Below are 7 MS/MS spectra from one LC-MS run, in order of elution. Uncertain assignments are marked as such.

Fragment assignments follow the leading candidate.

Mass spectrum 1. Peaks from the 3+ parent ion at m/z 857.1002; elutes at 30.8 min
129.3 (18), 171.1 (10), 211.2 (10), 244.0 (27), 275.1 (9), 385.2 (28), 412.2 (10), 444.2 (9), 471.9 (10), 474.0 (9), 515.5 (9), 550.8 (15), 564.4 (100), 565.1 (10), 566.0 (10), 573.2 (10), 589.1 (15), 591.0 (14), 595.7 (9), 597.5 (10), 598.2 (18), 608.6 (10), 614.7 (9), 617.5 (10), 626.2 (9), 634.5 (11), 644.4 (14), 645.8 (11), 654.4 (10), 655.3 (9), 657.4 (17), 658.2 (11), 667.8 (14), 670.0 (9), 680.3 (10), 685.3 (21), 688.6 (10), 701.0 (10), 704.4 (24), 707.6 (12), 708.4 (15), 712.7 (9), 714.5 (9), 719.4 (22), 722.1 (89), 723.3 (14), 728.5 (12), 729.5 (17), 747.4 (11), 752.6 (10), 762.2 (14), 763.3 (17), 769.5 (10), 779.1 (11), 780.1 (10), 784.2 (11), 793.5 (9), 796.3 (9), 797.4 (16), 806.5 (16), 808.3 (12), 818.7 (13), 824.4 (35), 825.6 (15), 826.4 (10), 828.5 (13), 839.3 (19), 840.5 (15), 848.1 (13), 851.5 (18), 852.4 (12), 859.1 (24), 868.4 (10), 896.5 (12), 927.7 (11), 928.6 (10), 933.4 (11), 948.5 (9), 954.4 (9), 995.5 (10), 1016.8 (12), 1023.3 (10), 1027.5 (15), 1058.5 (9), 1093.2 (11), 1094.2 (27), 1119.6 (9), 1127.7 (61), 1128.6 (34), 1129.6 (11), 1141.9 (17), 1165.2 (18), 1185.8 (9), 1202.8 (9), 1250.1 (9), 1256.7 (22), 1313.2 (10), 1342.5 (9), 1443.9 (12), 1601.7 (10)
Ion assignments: y2 = 244.0; b3 = 385.2; y12^2 = 564.4; b7-NH3 = 654.4; b13^2 or y20^3 = 657.4; b14^2 = 722.1; y10 = 933.4; b10 = 1027.5; y23^2 = 1093.2; y12 = 1127.7; b12 = 1185.8; y13 = 1256.7
Best match: RLN(deam)SAGAEQVTGKEPPGGVTSSNSPK
Confidence: strong, 85%
Molecular formula: C106H177N33O41
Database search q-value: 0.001
Precursor neutral mass: 2568.279 Da

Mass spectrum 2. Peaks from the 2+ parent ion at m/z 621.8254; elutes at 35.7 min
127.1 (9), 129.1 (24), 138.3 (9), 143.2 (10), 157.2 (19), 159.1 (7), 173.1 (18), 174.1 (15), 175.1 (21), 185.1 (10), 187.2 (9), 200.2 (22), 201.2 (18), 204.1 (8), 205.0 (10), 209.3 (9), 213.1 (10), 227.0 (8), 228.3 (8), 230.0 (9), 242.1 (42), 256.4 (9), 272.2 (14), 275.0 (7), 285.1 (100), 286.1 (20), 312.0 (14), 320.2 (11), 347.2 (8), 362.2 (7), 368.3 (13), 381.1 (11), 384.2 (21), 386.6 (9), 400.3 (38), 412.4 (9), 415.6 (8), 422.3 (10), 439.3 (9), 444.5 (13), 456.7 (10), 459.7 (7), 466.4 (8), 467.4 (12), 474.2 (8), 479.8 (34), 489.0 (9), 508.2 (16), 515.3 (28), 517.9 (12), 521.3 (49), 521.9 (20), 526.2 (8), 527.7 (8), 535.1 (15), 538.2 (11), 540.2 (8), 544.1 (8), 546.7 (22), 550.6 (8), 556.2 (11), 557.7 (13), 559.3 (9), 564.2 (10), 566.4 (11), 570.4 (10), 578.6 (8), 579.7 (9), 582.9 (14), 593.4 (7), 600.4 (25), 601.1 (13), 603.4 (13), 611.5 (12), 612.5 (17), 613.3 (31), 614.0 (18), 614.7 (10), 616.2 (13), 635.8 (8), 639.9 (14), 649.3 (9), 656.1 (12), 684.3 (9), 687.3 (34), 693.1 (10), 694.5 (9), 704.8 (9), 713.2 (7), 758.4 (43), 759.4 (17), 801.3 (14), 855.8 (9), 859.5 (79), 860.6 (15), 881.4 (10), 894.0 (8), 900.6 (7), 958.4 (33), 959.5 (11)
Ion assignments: a1 = 129.1; b1 = 157.2; y1 = 175.1; b2 = 285.1; b3 = 384.2; y3 = 400.3; b4-H2O = 467.4; y9^2 = 479.8; y4 = 515.3; y10^2 = 544.1; y6 = 687.3; y7 = 758.4; y7 13C = 759.4; y8 = 859.5; y8 13C = 860.6; y9 = 958.4; y9 13C = 959.5
Best match: (carb)-LQVTAGDDPKR
Confidence: strong, 90%
Molecular formula: C51H87N17O19
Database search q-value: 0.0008
Precursor neutral mass: 1241.636 Da

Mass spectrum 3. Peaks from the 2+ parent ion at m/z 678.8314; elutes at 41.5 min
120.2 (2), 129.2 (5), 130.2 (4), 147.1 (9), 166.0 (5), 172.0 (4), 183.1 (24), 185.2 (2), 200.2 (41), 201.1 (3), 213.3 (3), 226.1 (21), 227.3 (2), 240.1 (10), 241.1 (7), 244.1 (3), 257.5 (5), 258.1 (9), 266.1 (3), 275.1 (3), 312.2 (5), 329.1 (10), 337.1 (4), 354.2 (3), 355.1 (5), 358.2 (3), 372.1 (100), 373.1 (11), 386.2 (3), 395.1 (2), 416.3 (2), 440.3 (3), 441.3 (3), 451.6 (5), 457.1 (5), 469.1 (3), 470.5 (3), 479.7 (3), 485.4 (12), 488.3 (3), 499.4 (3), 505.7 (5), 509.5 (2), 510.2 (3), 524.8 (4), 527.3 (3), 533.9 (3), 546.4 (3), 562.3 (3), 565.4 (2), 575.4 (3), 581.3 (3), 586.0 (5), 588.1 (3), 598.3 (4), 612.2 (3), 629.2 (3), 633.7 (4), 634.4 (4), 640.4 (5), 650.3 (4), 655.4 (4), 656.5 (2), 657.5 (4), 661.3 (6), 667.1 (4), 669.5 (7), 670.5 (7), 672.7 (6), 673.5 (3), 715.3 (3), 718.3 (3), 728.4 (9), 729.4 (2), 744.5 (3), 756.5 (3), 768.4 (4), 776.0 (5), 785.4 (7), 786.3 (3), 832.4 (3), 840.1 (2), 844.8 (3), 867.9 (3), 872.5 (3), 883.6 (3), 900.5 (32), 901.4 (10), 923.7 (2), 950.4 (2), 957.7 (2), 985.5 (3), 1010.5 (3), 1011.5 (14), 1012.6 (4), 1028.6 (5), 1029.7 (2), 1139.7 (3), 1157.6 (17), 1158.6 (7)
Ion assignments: y1 = 147.1; b2-NH3 = 183.1; b2 = 200.2; y2-NH3 = 258.1; y2 = 275.1; b3-NH3 = 312.2; b3 = 329.1; y3-H2O = 354.2; y3 = 372.1; y3 13C = 373.1; b4-NH3 = 440.3; b4 = 457.1; y4 = 485.4; b6 = 629.2; y6 = 728.4; y6 13C = 729.4; y7-NH3 = 768.4; y7 = 785.4; y7 13C = 786.3; b8 = 872.5; y8 = 900.5; y8 13C = 901.4; b9 = 985.5; y9-NH3 = 1011.5; y9-NH3 13C = 1012.6; y9 = 1028.6; y9 13C = 1029.7; y10 = 1157.6; y10 13C = 1158.6
Best match: AQEQN(deam)GGWLPQK
Confidence: strong, 95%
Molecular formula: C59H89N17O20
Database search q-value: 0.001
Precursor neutral mass: 1355.648 Da

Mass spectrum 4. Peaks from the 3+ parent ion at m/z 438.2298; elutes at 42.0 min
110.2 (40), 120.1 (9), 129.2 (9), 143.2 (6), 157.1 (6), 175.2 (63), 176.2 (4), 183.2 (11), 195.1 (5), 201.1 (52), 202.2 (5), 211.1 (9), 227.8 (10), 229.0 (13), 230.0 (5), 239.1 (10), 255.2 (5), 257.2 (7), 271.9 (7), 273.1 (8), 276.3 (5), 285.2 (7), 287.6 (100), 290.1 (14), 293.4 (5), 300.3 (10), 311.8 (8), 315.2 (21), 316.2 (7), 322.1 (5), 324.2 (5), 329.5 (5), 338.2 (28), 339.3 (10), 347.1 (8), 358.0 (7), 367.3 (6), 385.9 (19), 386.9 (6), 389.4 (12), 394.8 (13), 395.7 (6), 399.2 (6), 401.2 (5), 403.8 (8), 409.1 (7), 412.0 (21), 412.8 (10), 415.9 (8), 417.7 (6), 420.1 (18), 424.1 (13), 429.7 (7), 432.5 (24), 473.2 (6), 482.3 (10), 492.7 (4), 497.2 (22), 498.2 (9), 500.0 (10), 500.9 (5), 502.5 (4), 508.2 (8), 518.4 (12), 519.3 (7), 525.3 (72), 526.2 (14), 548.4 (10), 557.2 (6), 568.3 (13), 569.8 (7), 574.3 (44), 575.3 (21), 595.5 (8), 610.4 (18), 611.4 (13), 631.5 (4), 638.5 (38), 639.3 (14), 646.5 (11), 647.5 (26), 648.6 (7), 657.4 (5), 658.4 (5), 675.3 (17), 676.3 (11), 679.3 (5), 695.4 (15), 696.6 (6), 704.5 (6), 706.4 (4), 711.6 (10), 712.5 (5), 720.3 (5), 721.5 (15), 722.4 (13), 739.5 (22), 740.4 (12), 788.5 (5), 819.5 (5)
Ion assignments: imm(H) = 110.2; imm(F) = 120.1; y1-H2O = 157.1; y1 = 175.2; y2-NH3 = 273.1; y4^2 = 287.6; y2 = 290.1; b2 = 315.2; y5^2 = 338.2; y9^3 or y6-H2O^2 = 385.9; y6^2 = 394.8; p-H2O^3 = 432.5; y8^2 = 500.0; b4 = 525.3; b4 13C = 526.2; y4-NH3 = 557.2; y4 = 574.3; y4 13C = 575.3; b5 = 638.5; b5 13C = 639.3; y5 = 675.3; b6-H2O = 721.5; b6 = 739.5; b6 13C = 740.4; y6 = 788.5
Best match: (carb)-DRPLLTHFDR
Confidence: moderate, 70%
Precursor neutral mass: 1311.668 Da

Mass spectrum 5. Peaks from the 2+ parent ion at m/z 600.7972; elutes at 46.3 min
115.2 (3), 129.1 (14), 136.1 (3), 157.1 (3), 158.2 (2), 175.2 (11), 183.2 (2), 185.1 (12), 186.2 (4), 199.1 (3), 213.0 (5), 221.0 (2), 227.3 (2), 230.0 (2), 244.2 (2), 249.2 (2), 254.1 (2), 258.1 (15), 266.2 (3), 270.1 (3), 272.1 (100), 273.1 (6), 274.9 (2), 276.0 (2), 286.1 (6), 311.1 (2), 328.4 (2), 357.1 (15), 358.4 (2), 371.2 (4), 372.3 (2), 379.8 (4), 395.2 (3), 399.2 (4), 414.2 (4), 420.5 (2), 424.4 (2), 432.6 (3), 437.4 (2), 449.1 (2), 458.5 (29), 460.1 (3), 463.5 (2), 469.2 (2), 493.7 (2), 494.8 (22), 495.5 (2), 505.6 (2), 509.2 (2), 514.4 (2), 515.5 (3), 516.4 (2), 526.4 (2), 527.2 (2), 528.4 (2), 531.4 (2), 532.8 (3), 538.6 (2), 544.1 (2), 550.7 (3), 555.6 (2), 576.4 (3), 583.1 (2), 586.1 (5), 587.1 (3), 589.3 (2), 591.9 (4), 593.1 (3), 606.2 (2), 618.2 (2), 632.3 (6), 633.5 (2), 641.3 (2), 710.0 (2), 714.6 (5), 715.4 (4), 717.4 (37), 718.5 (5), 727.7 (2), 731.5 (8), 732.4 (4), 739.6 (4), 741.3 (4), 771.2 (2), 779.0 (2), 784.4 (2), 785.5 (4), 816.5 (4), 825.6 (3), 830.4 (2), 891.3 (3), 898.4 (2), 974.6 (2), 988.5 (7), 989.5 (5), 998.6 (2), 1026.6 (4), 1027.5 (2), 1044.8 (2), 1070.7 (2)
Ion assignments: y1 = 175.2; a2 = 185.1; b2 = 213.0; y2 = 272.1; y7-H2O^2 = 357.1; y9^2 = 494.8; y6 = 632.3; y7 = 731.5; y7 13C = 732.4; y8 = 891.3; y9 = 988.5; y9 13C = 989.5; b10 = 1026.6; b10 13C = 1027.5
Best match: IVPC(cam)VGGMDPR
Confidence: strong, 85%
Molecular formula: C50H85N15O15S2
Precursor neutral mass: 1199.580 Da

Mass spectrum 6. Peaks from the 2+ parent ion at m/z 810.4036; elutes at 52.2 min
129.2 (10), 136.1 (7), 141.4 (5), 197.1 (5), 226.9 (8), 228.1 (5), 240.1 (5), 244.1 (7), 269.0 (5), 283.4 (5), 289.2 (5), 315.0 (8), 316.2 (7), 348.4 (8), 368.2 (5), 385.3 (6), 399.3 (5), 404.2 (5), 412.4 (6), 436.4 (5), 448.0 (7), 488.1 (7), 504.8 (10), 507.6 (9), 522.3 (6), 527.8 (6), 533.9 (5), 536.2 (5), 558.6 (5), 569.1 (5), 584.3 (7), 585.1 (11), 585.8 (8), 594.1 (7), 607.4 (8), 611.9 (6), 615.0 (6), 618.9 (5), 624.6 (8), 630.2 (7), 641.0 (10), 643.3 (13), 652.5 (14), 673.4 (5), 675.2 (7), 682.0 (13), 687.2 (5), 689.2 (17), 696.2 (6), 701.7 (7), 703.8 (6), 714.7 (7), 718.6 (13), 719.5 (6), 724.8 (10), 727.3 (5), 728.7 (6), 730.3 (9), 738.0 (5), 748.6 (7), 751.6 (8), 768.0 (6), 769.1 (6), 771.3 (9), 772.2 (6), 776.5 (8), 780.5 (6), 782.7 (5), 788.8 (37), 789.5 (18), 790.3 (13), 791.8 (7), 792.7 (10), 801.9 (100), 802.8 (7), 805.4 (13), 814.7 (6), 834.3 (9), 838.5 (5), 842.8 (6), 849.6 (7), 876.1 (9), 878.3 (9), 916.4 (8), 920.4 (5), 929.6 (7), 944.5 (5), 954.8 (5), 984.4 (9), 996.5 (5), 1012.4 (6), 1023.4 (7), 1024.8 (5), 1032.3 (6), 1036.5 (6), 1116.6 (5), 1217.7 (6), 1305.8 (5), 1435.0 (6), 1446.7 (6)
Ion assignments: no ion series assigned
Best match: unknown
Precursor neutral mass: 1618.793 Da

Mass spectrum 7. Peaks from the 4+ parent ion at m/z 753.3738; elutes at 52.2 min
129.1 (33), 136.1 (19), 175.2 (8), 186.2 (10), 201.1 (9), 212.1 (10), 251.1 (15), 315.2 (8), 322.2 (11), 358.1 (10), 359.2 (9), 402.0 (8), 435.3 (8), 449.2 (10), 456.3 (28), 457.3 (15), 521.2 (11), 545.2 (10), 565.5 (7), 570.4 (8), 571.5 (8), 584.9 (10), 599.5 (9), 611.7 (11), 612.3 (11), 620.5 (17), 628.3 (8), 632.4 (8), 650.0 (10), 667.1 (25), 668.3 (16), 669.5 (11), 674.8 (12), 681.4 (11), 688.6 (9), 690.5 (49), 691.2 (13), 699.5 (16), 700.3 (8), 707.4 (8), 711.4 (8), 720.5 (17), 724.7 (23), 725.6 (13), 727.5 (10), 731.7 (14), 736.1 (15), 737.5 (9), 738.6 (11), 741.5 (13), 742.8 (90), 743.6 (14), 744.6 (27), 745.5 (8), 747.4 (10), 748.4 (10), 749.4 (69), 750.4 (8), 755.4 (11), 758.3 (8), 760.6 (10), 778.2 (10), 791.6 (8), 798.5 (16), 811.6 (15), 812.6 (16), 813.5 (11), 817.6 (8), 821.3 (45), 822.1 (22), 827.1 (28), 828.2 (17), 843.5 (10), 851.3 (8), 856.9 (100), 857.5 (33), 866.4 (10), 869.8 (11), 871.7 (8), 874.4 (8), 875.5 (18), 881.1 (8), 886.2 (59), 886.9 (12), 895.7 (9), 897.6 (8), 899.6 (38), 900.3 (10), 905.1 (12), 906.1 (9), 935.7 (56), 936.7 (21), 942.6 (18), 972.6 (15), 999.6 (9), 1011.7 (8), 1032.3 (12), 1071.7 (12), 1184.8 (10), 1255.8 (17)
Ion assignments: y1 = 175.2; b2 = 186.2; b3 = 315.2; y5 = 545.2; b11^2 = 571.5; y20^3 = 690.5; y14-H2O^2 = 711.4; y7 = 741.5; y16^2 = 821.3; y25^3 = 856.9; b17^2 = 857.5; y17^2 = 886.2; y26^3 = 899.6; y18^2 = 935.7; b9 or y27^3 = 942.6; y19^2 = 999.6
Best match: (carb)-AAEKPSEADAKVESDAAEAAREPVLEAGR
Confidence: weak, 60%
Precursor neutral mass: 3009.466 Da

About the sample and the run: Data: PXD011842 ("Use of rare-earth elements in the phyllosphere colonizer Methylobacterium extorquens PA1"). The sample under study is from Methylorubrum extorquens PA1. Experimental condition: strain: PA1; material: bacterial cells; setting: in planta (Arabidopsis thaliana phyllosphere). The proteins underwent trypsin digestion. For these measurements the instrument was Orbitrap Fusion and fragmentation was done by HCD. Expect fragment mass errors of up to 0.5 m/z.